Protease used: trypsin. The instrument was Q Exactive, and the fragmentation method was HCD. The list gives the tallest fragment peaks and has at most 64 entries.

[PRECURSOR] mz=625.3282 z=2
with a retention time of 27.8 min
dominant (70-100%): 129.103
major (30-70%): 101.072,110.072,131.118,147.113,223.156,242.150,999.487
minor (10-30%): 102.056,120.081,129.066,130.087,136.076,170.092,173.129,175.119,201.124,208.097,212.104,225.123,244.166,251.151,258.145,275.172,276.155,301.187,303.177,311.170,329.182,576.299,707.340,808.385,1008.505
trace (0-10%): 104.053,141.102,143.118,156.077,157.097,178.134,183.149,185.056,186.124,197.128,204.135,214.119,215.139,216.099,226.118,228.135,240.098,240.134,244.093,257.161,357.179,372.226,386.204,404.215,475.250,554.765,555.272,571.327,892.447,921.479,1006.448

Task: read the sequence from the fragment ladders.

A neutral mass of 1248.642 Da follows from the precursor at m/z 625.3282 with charge 2+.

Reading the y ions from the C-terminus, with water plus a proton (19.018) as the start:
y1 147.113: +128.095 = K
y2 275.172: +128.059 = Q
y3 404.215: +129.043 = E
y4 475.250: +71.035 = A
y5 576.299: +101.049 = T
y6 707.340: +131.041 = M
y7 808.385: +101.045 = T
y8 921.479: +113.094 = L/I
y9 1008.505: +87.026 = S
Final y -> MH+: 241.14 = a gap consistent with L/I + Q

We read the b series from the N-terminus, starting from a proton (1.007):
b2 242.150: +241.143 = a gap consistent with L/I + Q
b3 329.182: +87.032 = S

Putting the steps together: [241.143]SLTMTAEQK. This is not a full sequence. I and L are not distinguished.

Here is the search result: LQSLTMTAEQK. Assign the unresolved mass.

The gap of 241.143 is LQ, calculated 241.143.
Whole peptide: calculated 1248.638 Da, measured 1248.642.

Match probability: 0.99
Fragment assignments:
y1 147.113
y2 275.172
y3 404.215
y4 475.250
y5 576.299
y6 707.340
y7 808.385
y8 921.479
y9 1008.505
b2 242.150
b3 329.182
y1-H2O 129.103
y1-NH3 130.087
y2-H2O 257.161
y2-NH3 258.145
y3-H2O 386.204
b2-NH3 225.123
b3-H2O 311.170
a3 301.187
immonium Q 101.072
immonium E 102.056
immonium M 104.053